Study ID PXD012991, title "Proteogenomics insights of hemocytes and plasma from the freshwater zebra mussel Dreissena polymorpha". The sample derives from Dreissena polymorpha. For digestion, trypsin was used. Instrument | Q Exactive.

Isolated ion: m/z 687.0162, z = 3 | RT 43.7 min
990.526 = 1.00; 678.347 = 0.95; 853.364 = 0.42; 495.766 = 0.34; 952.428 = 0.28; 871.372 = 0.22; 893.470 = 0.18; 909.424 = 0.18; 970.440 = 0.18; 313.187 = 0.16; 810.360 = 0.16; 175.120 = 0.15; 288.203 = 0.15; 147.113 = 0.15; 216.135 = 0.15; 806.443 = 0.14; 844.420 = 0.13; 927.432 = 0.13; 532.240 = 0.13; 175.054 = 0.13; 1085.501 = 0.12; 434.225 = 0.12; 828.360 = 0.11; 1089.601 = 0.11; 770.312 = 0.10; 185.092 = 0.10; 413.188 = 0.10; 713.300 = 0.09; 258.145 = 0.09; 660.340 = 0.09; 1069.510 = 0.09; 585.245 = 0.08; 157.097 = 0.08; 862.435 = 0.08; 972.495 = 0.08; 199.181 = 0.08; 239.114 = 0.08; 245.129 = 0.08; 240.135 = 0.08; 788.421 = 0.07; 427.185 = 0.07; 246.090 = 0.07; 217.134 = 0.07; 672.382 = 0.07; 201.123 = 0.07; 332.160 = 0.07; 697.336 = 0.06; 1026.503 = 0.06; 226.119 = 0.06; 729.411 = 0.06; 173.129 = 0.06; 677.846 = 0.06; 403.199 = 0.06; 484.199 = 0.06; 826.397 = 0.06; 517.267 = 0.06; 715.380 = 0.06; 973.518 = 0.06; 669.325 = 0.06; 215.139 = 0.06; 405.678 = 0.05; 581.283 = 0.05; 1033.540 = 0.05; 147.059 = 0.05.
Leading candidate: [Carbamyl]-MATHTQGTVVPSKPFSAEK (confidence 90%)
Formula: C89H143N25O29S
Calculated monoisotopic mass: 2058.0204 Da
Error: +3.1 ppm
Share of listed intensity explained: 71%
Peak annotations: 147.059 [a1+]; 147.113 [y1+]; 157.097 [PS-CO internal]; 173.129 [TV-CO internal]; 175.054 [b1+]; 185.092 [PS internal]; 201.123 [TV internal]; 216.135 [SK internal]; 217.134 [PF-CO internal]; 239.114 [TH internal]; 245.129 [PF internal]; 246.090 [b2+]; 258.145 [y2-H2O+]; 313.187 [PSK internal]; 332.160 [PFS internal]; 403.199 [PFSA internal]; 427.185 [b8-H2O++]; 434.225 [y4+]; 484.199 [b4+]; 495.766 [y9++]; 532.240 [PFSAE internal]; 585.245 [b5+]; 660.340 [y6-H2O+]; 678.347 [y6+]; 713.300 [b6+]; 788.421 [y15++]; 806.443 [y7+]; 853.364 [b8-H2O+]; 871.372 [b8+]; 893.470 [y8+]; 952.428 [b9-H2O+]; 970.440 [b9+]; 990.526 [y9+]; 1069.510 [b10+]; 1089.601 [y10+]